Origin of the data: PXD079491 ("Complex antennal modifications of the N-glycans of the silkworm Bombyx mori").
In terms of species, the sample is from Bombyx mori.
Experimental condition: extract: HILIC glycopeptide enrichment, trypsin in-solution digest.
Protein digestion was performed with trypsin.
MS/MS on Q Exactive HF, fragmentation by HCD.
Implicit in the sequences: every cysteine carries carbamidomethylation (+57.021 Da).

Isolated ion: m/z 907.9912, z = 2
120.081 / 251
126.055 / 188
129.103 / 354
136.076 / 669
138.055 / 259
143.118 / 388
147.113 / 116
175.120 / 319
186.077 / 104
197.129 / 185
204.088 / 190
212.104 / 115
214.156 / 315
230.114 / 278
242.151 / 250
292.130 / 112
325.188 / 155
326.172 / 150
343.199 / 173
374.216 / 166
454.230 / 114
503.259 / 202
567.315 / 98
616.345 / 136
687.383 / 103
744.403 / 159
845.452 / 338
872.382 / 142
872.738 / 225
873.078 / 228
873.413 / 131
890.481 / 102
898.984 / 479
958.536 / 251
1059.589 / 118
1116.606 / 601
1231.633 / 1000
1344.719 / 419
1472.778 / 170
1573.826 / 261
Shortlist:
1. QLTQIDGTLTQIEAQR	confident
PTMs: none
Molecular formula: C76H131N23O28
Calculated mass: 1813.9534 Da
Mass error: +8.0 ppm
Organism: Bombyx mori
Precursor neutral mass: 1813.968 Da
Stretches of unproven order: Q1-L2, A14-Q15
Ions assigned:
1231.63 → y(11)
1116.61 → y(10)
898.98 → prec-H2O++
1344.72 → y(12)
845.45 → y(7)
175.12 → y(1)
214.16 → a(2)
230.11 → int TQ
1573.83 → y(14)
958.54 → y(8)
242.15 → b(2)
503.26 → y(4)
343.20 → b(3)
1472.78 → y(13)
374.22 → y(3)
744.40 → y(6)
325.19 → b(3)-H2O
326.17 → b(3)-NH3
616.35 → y(5)
1059.59 → y(9)
212.10 → int TQ-H2O
454.23 → b(4)-NH3
567.32 → b(5)-NH3